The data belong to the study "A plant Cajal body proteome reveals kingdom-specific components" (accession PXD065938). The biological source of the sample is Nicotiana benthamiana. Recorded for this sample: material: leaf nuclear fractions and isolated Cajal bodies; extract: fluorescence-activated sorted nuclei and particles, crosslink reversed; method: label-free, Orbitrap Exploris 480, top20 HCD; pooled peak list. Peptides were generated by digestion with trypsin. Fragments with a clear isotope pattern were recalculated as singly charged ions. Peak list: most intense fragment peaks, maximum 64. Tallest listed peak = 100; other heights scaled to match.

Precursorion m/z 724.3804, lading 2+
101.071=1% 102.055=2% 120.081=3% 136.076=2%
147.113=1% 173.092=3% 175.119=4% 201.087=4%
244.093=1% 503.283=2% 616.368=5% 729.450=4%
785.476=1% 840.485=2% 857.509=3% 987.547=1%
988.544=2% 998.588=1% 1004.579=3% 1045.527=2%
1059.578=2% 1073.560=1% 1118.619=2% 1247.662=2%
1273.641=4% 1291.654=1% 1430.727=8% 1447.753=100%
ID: AEENFQILDQLK, probable
Modified residues: none | Calculated mass: 1446.7355 Da | Explained intensity: 24% | Bond coverage: 8 of 11
Peak labels:
- y1, 147.113
- y4, 503.283
- y5, 616.368
- y6, 729.450
- y7, 857.509
- y8, 1004.579
- y9, 1118.619
- y10, 1247.662
- b2, 201.087
- y7-NH3, 840.485
- y8-NH3, 987.547
- a2, 173.092
- immonium Q, 101.071
- immonium E, 102.055
- immonium F, 120.081
- y8-NH3 M+1, 988.544